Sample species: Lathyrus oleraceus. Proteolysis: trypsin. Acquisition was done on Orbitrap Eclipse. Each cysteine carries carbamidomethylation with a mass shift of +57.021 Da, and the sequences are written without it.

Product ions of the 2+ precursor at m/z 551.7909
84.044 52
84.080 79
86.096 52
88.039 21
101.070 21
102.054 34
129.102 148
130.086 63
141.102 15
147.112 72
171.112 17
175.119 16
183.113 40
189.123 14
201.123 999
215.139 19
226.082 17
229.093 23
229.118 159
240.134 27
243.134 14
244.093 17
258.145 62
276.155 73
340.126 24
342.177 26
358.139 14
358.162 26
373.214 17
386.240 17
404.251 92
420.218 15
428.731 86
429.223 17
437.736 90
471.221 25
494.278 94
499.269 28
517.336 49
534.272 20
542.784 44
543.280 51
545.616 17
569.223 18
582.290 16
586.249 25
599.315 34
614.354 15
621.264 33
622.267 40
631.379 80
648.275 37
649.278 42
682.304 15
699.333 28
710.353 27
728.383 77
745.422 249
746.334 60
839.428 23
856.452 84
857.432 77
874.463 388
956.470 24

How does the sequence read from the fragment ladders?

Precursor m/z 551.7909, charge 2+, neutral mass 1101.567 Da.

y ladder as read from the C-terminus, with water plus a proton (19.018) as the base:
y1 147.112: +128.094 = K
y2 276.155: +129.043 = E
y3 404.251: +128.096 = K
y4 517.336: +113.085 = L/I
y5 631.379: +114.043 = N
y6 745.422: +114.043 = N
y7 874.463: +129.041 = E
Subtract the last y ion from the whole peptide (MH+): 228.11 = possibly D + L/I, or E + V, or M + P

b-ion series, N-terminus onward, starting at 1.007 (a proton):
b2 229.118: +228.111 = possibly D + L/I, or E + V, or M + P
b3 358.162: +129.044 = E
b5 586.249: +228.087 = possibly M + P, or N + N
b6 699.333: +113.084 = L/I
b8 956.470: +257.137 = possibly E + K, or R + T
What is left from the last b ion to MH+ less water: 128.09 = K

What the steps support is [228.111 Da]ENNLKEK; they leave the rest open. L = Leu or Ile.

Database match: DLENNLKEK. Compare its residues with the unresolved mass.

228.111 Da is DL, whose residues add up to 228.111.
Its calculated mass is 1101.567 Da, and the precursor gives 1101.567.

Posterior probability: 99%
Fragment assignments: 84.044: imm E-H2O, 84.080: imm K-NH3, 86.096: imm L/I, 88.039: a1, 102.054: imm E, 129.102: y1-H2O, 130.086: y1-NH3, 147.112: y1, 201.123: a2, 215.139: int. LE-CO, 226.082: int. EN-H2O, 229.093: int. NN, 229.118: b2, 243.134: int. LE, 244.093: int. EN, 258.145: y2-H2O, 276.155: y2, 340.126: int. ENN-H2O, 342.177: int. NNL, 358.139: int. ENN, 358.162: b3, 373.214: y6++, 386.240: y3-H2O, 404.251: y3, 428.731: y7-H2O++, 429.223: y7-NH3++, 437.736: y7++, 471.221: int. LENN, 494.278: y8++, 517.336: y4, 542.784: prec-H2O++, 543.280: prec-NH3++, 569.223: b5-NH3, 586.249: b5, 614.354: y5-NH3, 631.379: y5, 682.304: b6-NH3, 699.333: b6, 745.422: y6, 856.452: y7-H2O, 857.432: y7-NH3, 874.463: y7, 956.470: b8